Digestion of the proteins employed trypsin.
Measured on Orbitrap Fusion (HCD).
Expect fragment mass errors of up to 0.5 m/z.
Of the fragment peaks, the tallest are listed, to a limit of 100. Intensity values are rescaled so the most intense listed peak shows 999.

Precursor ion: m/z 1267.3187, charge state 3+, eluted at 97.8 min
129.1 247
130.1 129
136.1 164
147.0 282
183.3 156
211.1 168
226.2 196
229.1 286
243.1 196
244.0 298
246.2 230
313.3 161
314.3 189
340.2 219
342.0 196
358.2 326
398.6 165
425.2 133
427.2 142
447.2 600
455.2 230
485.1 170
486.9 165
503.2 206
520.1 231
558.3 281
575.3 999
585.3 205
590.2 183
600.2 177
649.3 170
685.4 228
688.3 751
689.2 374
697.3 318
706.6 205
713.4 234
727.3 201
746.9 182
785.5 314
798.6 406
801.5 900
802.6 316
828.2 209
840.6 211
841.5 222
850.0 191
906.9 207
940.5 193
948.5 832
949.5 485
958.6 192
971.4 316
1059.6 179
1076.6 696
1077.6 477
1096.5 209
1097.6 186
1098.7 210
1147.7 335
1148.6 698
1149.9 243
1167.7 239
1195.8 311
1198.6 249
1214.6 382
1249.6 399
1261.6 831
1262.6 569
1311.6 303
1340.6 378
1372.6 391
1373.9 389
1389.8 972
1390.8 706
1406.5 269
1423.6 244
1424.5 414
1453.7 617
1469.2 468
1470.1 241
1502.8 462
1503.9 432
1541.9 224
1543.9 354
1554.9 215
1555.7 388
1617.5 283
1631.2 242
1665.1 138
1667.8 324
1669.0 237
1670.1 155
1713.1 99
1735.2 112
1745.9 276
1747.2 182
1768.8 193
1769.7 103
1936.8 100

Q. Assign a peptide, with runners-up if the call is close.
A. IDEPLEGSDDRIITITGTQDQIQNAQFLLQNSVK
Match probability: 0.99

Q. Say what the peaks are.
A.
129.1 y1-18
147.0 y1
211.1 b2-18
229.1 b2
246.2 y2
340.2 b3-18
358.2 b3
427.2 a4
447.2 y4
455.2 b4
558.3 y5-17
575.3 y5
688.3 y6
689.2 y6 M+1
697.3 b6
727.3 b13^2
801.5 y7
802.6 y7 M+1
948.5 y8
949.5 y8 M+1
1059.6 y9-17
1076.6 y9
1077.6 y9 M+1
1147.7 y10
1148.6 y31^3
1340.6 b12
1389.8 y12
1390.8 y12 M+1
1453.7 b13
1502.8 y13
1503.9 y13 M+1
1554.9 b14
1667.8 b15
1669.0 b15 M+1
1713.1 y31-18^2
1745.9 y15
1768.8 b16
1769.7 b16 M+1

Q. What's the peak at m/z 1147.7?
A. The ion y10 gives the peak at m/z 1147.7; it corresponds to the last 10 residues (AQFLLQNSVK), charge 1+.

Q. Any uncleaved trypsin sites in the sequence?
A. 1 altogether: after R11.

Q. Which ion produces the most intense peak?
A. m/z 575.3 is labelled y5, which refers to the last 5 residues (QNSVK), charge 1+.

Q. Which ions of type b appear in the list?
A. b2, b3, b4, b6, b12, b13, b14, b15 and b16.